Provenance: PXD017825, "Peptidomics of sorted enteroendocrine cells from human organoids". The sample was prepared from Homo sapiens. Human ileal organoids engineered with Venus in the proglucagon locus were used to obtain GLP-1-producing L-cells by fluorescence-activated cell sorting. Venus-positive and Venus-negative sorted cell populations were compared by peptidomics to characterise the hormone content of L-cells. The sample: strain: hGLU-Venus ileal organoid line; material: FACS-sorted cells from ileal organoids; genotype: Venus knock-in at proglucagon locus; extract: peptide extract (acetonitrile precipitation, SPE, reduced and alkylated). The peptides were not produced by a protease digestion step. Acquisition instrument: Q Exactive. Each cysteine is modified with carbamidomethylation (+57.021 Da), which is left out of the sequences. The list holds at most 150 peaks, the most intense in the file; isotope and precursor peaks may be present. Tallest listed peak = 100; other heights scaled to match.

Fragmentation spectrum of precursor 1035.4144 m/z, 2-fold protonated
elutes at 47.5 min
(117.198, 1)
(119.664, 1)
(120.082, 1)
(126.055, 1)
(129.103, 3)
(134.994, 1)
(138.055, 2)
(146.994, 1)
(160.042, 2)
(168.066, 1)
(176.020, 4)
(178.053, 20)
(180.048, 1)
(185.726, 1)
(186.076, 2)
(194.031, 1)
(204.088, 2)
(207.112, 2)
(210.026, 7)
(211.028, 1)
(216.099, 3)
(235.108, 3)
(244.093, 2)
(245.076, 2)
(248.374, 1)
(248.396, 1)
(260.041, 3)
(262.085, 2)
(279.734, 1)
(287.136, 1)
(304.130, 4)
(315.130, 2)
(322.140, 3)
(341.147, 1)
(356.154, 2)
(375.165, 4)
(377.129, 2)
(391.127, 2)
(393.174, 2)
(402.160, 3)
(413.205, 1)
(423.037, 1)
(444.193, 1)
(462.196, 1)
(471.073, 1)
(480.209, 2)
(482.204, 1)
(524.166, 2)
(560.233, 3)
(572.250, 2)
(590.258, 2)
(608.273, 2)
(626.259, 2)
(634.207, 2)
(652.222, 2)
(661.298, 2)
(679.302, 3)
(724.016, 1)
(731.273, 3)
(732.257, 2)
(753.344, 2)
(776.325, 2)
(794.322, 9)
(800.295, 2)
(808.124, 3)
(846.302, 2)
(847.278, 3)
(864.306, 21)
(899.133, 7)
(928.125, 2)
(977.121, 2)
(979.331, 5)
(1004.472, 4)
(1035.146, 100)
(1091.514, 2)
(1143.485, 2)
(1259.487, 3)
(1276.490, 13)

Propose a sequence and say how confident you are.
SFSASQADPLSDPDQM(+15.99)NED
Reliability: firm
Next best: none found

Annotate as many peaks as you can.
[(120.082, "immonium F"), (207.112, "a2"), (216.099, "int. SQ"), (235.108, "b2"), (244.093, "int. DQ"), (245.076, "y2-H2O"), (262.085, "int. M(+15.99)N"), (287.136, "int. ASQ"), (304.130, "b3-H2O"), (315.130, "int. QAD"), (322.140, "b3"), (341.147, "int. PDQ"), (375.165, "b4-H2O"), (377.129, "y3"), (391.127, "int. DQM(+15.99)"), (393.174, "b4"), (402.160, "int. SQAD"), (413.205, "int. DPLS"), (462.196, "b5-H2O"), (480.209, "b5"), (524.166, "y4"), (590.258, "b6-H2O"), (608.273, "b6"), (634.207, "y5-H2O"), (652.222, "y5"), (661.298, "b7-H2O"), (679.302, "b7"), (776.325, "b8-H2O"), (794.322, "b8"), (846.302, "y7-H2O"), (847.278, "y7-NH3"), (864.306, "y7"), (979.331, "y8"), (1004.472, "b10"), (1091.514, "b11"), (1259.487, "y11-NH3"), (1276.490, "y11")]

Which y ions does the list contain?
y3, y4, y5, y7, y8 and y11.

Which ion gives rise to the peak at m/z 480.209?
The peak at m/z 480.209 is assigned to b5, which represents the first 5 residues (SFSAS), charge 1+.

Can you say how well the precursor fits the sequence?
m/z calculated: 1035.4157. Resulting error: -1.2 ppm.

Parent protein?
Pro-glucagon (GCG, P01275), residues 32 to 50.